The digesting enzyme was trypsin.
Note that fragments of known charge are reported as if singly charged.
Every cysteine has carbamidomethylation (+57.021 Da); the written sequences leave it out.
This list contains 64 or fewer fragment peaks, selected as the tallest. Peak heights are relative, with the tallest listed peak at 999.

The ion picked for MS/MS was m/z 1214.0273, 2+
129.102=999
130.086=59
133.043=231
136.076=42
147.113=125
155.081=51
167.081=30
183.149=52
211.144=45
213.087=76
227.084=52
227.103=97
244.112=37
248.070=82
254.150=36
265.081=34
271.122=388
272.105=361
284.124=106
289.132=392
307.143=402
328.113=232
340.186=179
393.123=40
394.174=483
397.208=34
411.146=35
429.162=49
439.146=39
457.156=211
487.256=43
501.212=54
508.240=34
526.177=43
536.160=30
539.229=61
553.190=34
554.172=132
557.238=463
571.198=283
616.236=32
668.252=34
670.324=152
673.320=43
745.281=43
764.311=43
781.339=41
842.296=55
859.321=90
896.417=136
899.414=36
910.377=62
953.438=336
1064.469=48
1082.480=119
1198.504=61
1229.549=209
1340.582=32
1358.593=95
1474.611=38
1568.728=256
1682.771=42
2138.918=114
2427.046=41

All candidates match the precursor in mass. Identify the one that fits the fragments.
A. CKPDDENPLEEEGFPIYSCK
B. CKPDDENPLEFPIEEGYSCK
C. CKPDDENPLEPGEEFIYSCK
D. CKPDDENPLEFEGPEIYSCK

D: CKPDDENPLEFEGPEIYSCK. Matched b and y ions per candidate: 16 for A, 16 for B, 16 for C and 20 for D.

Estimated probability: 99%
What each peak is: {"y1-H2O": 129.102, "y3": 394.174, "y4": 557.238, "y2": 307.143, "b2": 289.132, "b2-H2O": 271.122, "b2-NH3": 272.105, "y8": 953.438, "int(PDDEN)": 571.198, "y13": 1568.728, "int(PDD)": 328.113, "a1": 133.043, "int(PDDE)": 457.156, "y10": 1229.549, "int(PLE)": 340.186, "y5": 670.324, "y7": 896.417, "y1": 147.113, "y9": 1082.480, "y18": 2138.918, "int(EGP)": 284.124, "int(PE)": 227.103, "y11": 1358.593, "b7": 859.321, "int(SC)": 248.070, "int(PD)": 213.087, "y4-H2O": 539.229, "b10": 1198.504, "y1-NH3": 130.086, "b7-NH3": 842.296, "b4": 501.212, "int(PL-CO)": 183.149, "int(GP)": 155.081, "y9-H2O": 1064.469, "int(PL)": 211.144, "int(PLEFEG)": 673.320, "b6": 745.281, "int(PLEF)": 487.256, "immonium Y": 136.076, "y14": 1682.771, "precursor": 2427.046, "b12": 1474.611, "int(PDDENP)": 668.252, "int(GPEI)": 397.208, "y11-H2O": 1340.582, "b5": 616.236}